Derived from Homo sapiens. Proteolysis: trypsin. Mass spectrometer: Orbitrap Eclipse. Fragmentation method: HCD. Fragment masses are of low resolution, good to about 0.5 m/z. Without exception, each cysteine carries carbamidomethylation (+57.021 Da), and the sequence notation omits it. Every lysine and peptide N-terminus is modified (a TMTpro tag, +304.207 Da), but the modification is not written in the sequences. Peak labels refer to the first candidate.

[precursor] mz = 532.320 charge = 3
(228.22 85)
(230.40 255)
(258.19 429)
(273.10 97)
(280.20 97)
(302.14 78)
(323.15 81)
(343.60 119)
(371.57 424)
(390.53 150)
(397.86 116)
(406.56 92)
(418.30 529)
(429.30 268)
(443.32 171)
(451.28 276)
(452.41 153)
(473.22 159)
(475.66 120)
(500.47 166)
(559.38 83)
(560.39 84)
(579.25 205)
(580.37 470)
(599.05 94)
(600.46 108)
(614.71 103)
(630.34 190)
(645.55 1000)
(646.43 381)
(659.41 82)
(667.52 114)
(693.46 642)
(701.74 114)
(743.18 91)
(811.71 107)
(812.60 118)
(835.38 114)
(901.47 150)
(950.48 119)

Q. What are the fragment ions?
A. y(1) (451.28), y(2) (580.37), y(3) (693.46), y(5) (950.48), y(5)(2+) (475.66), b(1) (418.30), b(3) (645.55), b(4)(2+) (371.57), b(3) iso1 (646.43)

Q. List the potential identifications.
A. LLNPCLEK [near certain]

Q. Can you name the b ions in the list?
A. b1, b3 and b4.

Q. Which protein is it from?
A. Transformation/transcription domain-associated protein (TRRAP, Q9Y4A5), residues 3551 to 3558.

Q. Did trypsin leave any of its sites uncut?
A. No missed sites.

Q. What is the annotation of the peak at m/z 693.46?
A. The ion observed at m/z 693.46 is y(3). It represents the last 3 residues (LEK), charge 1+.